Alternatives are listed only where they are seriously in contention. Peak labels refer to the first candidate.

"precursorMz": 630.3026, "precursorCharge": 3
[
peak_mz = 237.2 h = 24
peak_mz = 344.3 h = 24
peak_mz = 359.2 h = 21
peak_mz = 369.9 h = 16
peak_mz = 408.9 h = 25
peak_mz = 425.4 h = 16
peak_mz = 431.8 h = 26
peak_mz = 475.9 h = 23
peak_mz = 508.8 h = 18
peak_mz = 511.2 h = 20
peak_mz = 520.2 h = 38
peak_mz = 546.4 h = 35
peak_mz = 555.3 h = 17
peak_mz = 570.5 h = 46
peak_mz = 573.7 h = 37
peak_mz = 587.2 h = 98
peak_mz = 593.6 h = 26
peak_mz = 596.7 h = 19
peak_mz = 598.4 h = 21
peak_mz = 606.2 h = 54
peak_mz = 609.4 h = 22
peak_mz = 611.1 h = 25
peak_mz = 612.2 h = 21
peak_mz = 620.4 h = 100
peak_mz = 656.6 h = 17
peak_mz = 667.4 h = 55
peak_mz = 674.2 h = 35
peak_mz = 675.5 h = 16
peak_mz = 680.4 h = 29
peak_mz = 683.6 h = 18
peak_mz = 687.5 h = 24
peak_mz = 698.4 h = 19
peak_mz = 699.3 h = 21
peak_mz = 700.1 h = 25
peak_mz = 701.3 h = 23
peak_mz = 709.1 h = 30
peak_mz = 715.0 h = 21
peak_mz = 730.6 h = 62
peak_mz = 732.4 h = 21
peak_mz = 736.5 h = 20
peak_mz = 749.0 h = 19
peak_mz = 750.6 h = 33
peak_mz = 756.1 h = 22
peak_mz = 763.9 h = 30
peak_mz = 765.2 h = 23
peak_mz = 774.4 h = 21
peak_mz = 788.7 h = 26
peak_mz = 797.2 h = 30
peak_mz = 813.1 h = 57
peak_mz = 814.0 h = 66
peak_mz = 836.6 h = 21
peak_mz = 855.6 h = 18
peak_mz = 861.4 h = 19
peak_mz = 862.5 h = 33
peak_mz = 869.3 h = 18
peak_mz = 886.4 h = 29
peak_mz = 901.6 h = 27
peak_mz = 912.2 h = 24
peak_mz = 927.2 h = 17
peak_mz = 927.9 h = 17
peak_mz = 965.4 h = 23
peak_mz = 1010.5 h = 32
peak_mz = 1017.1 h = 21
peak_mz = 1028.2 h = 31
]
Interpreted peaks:
587.2,b10-H2O²⁺
598.4,y10²⁺
667.4,b12²⁺
765.2,y13²⁺
814.0,b14²⁺
861.4,y7
927.2,b8
1028.2,b9
Best candidate: VFIGEFAYTYAAMYDK
Match confidence: high, 99%
PTMs: none | Mass error: +5.6 ppm | Intensity explained: 18% | Cleavages seen: 6 of 15 | Residues whose order the peaks leave open: V1-I3, G4-F6, A7-Y8, Y10-A12, M13-Y14, D15-K16

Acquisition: organism=Homo sapiens. Conditions of this sample: strain: RERF-LC-KJ; material: cells; health: lung adenocarcinoma. Digestion enzyme: trypsin. The fragmentation method was CID, and the measurements were made on LTQ Orbitrap. Fragment m/z values are accurate only to about 0.5.